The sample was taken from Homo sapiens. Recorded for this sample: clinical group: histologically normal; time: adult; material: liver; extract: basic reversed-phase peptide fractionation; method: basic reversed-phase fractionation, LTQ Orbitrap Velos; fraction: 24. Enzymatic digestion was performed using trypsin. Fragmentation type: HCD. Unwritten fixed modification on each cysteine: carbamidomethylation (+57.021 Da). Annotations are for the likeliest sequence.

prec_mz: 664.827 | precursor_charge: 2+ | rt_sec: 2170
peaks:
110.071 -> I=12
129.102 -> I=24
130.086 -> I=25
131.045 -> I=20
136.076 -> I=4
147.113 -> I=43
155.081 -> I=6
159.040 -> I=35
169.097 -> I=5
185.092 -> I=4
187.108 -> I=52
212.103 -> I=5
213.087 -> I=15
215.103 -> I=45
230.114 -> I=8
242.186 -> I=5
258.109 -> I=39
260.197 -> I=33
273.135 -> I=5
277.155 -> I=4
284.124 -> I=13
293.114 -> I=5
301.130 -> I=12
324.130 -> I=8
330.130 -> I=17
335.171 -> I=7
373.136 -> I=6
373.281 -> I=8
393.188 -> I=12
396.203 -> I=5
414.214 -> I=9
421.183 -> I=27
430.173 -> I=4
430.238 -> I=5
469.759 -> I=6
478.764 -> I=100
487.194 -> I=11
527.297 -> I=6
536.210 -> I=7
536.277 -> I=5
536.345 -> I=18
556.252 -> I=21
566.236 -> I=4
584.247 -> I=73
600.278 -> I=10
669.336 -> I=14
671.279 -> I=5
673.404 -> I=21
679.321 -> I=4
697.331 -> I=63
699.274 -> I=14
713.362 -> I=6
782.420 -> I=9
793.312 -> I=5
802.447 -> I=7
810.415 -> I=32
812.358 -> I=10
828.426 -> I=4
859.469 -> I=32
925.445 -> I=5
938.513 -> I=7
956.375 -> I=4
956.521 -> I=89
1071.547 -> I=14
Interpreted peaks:
110.07 → imm(H)
129.10 → y1-H2O
130.09 → y1-NH3
131.05 → a1
136.08 → imm(Y)
147.11 → y1
155.08 → int PG
159.04 → b1
185.09 → int DP-CO
187.11 → int VD-CO
213.09 → int DP
215.10 → int VD
230.11 → a2
242.19 → y2-H2O
258.11 → b2
260.20 → y2
273.14 → int HY-CO
277.16 → int YI
284.12 → int PGE
301.13 → int HY
324.13 → int GEH
373.14 → b3
373.28 → y3
414.21 → int HYI
421.18 → int PGEH
430.17 → int EHY
430.24 → y7^2
469.76 → y8-H2O^2
478.76 → y8^2
487.19 → int GEHY
527.30 → int HYIL
536.28 → y9^2
536.35 → y4
584.25 → int PGEHY
673.40 → y5
697.33 → int PGEHYI
793.31 → b7
802.45 → y6
859.47 → y7
938.51 → y8-H2O
956.38 → b8
956.52 → y8
1071.55 → y9
Peptide: (carb)-DVDPGEHYILK
Reliability: almost certain, 99%
Matched intensity: 82%; Protein match: Arginase-1 (ARG1, P05089); Residues whose order the peaks leave open: none